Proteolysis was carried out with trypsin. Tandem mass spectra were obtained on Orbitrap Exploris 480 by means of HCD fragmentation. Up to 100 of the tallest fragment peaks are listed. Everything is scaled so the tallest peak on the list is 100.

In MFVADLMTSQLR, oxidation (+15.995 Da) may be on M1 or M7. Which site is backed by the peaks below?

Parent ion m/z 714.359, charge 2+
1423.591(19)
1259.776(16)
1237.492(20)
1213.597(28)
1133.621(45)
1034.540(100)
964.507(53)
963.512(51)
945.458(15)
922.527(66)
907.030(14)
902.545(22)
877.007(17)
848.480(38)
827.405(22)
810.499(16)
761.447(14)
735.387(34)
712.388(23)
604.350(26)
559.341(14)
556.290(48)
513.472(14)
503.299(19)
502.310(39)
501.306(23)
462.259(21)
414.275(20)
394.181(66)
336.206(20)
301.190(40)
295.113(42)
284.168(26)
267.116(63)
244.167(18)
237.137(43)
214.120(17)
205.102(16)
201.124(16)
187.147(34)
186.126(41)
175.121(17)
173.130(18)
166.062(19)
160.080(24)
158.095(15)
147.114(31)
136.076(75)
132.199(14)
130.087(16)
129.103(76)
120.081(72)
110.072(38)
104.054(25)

With the modification at M1, the peptide reads M(ox)FVADLMTSQLR. Judged by b3 at 394.181, y8 at 963.512 and y9 at 1034.540, the fit is to M1 and not to M7.

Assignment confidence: 0.99
Matched peaks:
175.121 → y1
503.299 → y4
604.350 → y5
735.387 → y6
848.480 → y7
963.512 → y8
1034.540 → y9
1133.621 → y10
295.113 → b2
394.181 → b3
158.095 → y1-NH3
267.116 → a2
104.054 → Imm-M
120.081 → Imm-F